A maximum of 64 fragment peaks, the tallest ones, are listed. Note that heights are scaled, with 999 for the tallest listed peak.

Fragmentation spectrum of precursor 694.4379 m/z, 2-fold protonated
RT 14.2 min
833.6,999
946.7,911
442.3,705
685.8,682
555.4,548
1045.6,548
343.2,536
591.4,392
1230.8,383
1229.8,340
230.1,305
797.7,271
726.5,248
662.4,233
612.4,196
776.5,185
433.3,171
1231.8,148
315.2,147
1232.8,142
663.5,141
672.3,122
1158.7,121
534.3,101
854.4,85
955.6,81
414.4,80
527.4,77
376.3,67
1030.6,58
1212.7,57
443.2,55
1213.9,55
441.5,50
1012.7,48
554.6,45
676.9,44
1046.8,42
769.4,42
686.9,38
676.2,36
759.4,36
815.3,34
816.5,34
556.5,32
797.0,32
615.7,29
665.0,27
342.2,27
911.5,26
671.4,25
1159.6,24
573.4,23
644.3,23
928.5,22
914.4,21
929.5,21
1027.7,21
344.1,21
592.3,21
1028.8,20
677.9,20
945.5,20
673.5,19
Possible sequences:
1) (tmt)-LVIGNAGTGK(tmt) | 99%
Modified residues: a TMT 6/10/11-plex tag on the N-terminus and a TMT 6/10/11-plex tag on K10
Monoisotopic mass: 1386.8600 Da
Precursor error: +0.9 ppm
Matched intensity: 75%
Cleavages seen: 9 of 9
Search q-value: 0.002
Taxon: Homo sapiens
Assignments:
833.6  y7+
946.7  y8+
442.3  b2+
685.8  precursor-H2O++
555.4  b3+
1045.6  y9+
343.2  b1+
591.4  y4+
797.7  b6+
726.5  b5+
662.4  y5+
612.4  b4+
776.5  y6+
433.3  y2+
315.2  a1+
534.3  y3+
854.4  b7+
955.6  b8+
414.4  a2+
527.4  a3+
376.3  y1+
443.2  b2+ isotope
1012.7  b9+
1046.8  y9+ isotope
759.4  y6-NH3+
556.5  b3+ isotope
573.4  y4-H2O+
644.3  y5-H2O+
928.5  y8-H2O+
1027.7  y9-H2O+
592.3  y4+ isotope

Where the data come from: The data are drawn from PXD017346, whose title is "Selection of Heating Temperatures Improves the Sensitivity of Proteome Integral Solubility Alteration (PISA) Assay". The biological source of the sample is Homo sapiens. Sample conditions: material: cell line lysate. enzyme=trypsin. The spectra come from Orbitrap Fusion, and fragmentation was by CID. Fragment tolerance: 0.5 m/z.